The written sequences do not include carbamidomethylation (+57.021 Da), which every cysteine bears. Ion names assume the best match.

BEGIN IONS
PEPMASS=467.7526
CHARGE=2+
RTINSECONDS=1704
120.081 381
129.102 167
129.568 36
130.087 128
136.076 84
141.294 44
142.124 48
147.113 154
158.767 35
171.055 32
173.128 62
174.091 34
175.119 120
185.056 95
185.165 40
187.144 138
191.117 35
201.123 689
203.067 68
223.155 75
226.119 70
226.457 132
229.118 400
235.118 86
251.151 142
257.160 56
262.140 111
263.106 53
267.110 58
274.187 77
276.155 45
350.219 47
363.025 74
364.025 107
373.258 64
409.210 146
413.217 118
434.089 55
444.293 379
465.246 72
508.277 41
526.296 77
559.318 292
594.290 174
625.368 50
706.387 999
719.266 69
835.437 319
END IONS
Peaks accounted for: y1 +R at 175.119 | y2 +V at 274.187 | y3 +V at 373.258 | y4 +A at 444.293 | y5 +D at 559.318 | y6 +F at 706.387 | y7 +E at 835.437 | b2 +VE at 229.118 | y2-NH3 at 257.160 | y7-H2O^2+ at 409.210 | a2 at 201.123 | imm. F at 120.081
Best match: VEFDAVVR (0.99)
Modifications: none
Chemical formula: C42H67N11O13
Calculated monoisotopic mass: 933.4920 Da
Error: -1.4 ppm
Explained intensity: 58%
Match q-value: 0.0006
Precursor neutral mass: 933.491 Da
Order not shown by the fragments: none

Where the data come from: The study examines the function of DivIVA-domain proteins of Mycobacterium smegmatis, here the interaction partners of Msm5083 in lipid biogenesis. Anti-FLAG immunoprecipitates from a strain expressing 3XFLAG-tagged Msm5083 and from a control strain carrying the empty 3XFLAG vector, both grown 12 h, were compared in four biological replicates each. Sample conditions: organism: Mycobacterium smegmatis; material: cell lysate immunoprecipitate; treatment: anti-FLAG pull-down; time: 12 h growth. The peptides result from digestion with trypsin. These are HCD spectra acquired on orbitrap.